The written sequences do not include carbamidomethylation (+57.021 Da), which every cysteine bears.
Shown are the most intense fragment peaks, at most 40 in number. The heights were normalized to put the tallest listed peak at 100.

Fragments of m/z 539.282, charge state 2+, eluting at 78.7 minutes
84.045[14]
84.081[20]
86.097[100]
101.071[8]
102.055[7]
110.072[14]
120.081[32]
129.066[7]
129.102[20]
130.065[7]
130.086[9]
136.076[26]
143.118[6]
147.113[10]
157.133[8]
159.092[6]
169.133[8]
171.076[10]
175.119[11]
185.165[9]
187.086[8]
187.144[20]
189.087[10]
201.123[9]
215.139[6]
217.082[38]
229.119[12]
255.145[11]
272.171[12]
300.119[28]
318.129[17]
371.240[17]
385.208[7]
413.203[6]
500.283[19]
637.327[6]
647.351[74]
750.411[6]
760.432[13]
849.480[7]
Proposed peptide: TDTIFEVPR
Reliability: 0.99
PTMs: none; Theoretical neutral mass: 1076.5502 Da; Cleavages seen: 7 of 8; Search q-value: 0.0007; Protein: glucuronosyltransferase (LOC127363941, A0A8P4GFE8); Taxon: Dicentrarchus labrax; Order not shown by the fragments: T1-D2
Fragment matches: y1 at 175.12, y2 at 272.17, y3 at 371.24, y4 at 500.28, y5 at 647.35, y6 at 760.43, b2 at 217.08, b3 at 318.13, y2-NH3 at 255.15, b3-H2O at 300.12, b4-H2O at 413.20, a2 at 189.09, internal TI-CO at 187.14, internal EV-CO at 201.12, internal TI at 215.14, internal EV at 229.12, E-H2O immonium at 84.05, L/I immonium at 86.10, E immonium at 102.06, F immonium at 120.08

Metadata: The sample derives from Dicentrarchus labrax. Experimental condition: material: liver; time: 85 days of feeding. The digest was prepared with trypsin. Instrument | Q Exactive.